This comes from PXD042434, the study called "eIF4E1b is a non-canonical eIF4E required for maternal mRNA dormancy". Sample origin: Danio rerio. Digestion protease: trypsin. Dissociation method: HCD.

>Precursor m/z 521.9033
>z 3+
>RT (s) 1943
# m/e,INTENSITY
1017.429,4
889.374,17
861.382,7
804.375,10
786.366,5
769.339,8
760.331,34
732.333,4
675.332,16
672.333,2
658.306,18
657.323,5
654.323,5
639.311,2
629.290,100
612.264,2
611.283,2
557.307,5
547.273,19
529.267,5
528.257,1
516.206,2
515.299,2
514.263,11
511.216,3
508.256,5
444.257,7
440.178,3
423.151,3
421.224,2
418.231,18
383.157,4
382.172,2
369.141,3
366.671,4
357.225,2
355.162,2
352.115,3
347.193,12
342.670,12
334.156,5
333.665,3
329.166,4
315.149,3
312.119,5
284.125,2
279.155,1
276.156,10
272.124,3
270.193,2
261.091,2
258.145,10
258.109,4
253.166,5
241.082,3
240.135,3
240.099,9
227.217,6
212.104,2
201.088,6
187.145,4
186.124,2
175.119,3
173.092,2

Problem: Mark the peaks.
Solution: {"276.156": "y(2)", "347.193": "y(3)", "418.231": "y(4)", "547.273": "y(5)", "675.332": "y(6)", "804.375": "y(7)", "270.193": "b(2)", "514.263": "b(4)", "629.290": "b(5)", "315.149": "b(5)²⁺", "760.331": "b(6)", "889.374": "b(7)", "1017.429": "b(8)", "258.145": "y(2)-H2O", "529.267": "y(5)-H2O", "657.323": "y(6)-H2O", "658.306": "y(6)-NH3", "329.166": "y(6)-H2O²⁺", "786.366": "y(7)-H2O", "253.166": "b(2)-NH3", "611.283": "b(5)-H2O", "612.264": "b(5)-NH3", "732.333": "a(6)", "861.382": "a(7)", "173.092": "EA-CO internal", "201.088": "EA internal", "240.099": "EQ-H2O internal", "258.109": "EQ internal", "261.091": "ME internal", "272.124": "EAA internal", "516.206": "REDD internal"}

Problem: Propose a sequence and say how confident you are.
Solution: LREDDMEQEAAEK
Probability: 0.99
Close rivals: none in contention

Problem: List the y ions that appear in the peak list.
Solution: y2, y3, y4, y5, y6 and y7.

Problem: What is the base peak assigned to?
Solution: m/z 629.290 is assigned as b(5), that is, the first 5 residues (LREDD), charge 1+.

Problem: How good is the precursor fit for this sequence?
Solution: Calculation gives m/z 521.9034, hence an error of -0.1 ppm.